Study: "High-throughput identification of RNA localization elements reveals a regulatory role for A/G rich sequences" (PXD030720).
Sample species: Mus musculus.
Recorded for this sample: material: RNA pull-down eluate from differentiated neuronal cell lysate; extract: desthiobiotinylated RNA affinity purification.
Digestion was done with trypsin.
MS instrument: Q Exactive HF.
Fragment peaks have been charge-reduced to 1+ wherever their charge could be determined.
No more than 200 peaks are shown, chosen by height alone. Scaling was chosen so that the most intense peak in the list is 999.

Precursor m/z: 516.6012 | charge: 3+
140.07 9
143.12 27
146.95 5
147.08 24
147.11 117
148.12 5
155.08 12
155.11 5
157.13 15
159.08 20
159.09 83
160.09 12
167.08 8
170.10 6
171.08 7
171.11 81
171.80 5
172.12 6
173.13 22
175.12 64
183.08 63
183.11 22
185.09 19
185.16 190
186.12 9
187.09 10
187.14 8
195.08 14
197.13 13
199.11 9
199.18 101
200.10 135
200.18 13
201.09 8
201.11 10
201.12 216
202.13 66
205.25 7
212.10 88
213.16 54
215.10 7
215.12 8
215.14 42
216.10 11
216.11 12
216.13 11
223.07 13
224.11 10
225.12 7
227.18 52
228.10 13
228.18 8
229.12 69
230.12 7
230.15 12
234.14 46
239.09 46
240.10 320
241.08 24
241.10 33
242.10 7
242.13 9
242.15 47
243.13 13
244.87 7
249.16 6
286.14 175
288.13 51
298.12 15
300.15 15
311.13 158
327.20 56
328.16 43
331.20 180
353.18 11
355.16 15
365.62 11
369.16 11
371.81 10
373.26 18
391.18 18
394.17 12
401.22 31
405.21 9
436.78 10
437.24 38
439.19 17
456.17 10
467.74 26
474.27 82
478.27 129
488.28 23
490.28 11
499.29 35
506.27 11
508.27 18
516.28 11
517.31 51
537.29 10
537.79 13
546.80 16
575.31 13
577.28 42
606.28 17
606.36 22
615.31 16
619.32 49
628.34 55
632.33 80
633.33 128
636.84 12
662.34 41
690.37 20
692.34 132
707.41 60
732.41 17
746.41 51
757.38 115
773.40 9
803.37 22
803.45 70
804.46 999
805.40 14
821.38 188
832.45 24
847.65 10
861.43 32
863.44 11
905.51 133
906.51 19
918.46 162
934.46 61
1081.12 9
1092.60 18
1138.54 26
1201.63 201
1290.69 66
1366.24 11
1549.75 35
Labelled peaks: 147.11: y(1)+, 234.14: y(2)+, 331.20: y(3)+, 478.27: y(4)+, 606.36: y(5)+, 707.41: y(6)+, 804.46: y(7)+, 905.51: y(8)+, 1290.69: y(11)+, 216.13: y(2)-H2O+, 537.29: y(9)-H2O++, 537.79: y(9)-NH3++, 1201.63: y(10)-H2O+, 636.84: y(11)-H2O++, 240.10: b(2)-H2O+, 241.08: b(2)-NH3+, 311.13: b(3)-H2O+, 439.19: b(4)-H2O+, 692.34: b(12)-H2O++, 167.08: internal PS-H2O, 171.11: internal TP-CO, 185.09: internal PS, 199.11: internal TP, 200.10: internal QA, 230.15: internal TK, 288.13: internal WT, 300.15: internal TPT, 327.20: internal PTK, 328.16: internal QAQ, 474.27: internal PTKF, 159.09: immonium W, 148.12: y(1)+ 13C, 160.09: immonium W 13C, 172.12: internal TP-CO 13C, 201.11: internal QA 13C, 241.10: b(2)-H2O+ 13C, 242.10: b(2)-H2O+ 13C2, 906.51: y(8)+ 13C
Assignment: EQAQWTPTKFPSK (near certain)
Elemental formula: C71H106N18O21
Monoisotopic mass: 1546.7780 Da
Precursor error: +2.4 ppm
Matched intensity: 49%
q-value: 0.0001
Source protein: Centrosomal protein of 170 kDa (Cep170, Q6A065)
Position in protein: 747-759
Organism: Mus musculus
Measured neutral mass: 1546.782 Da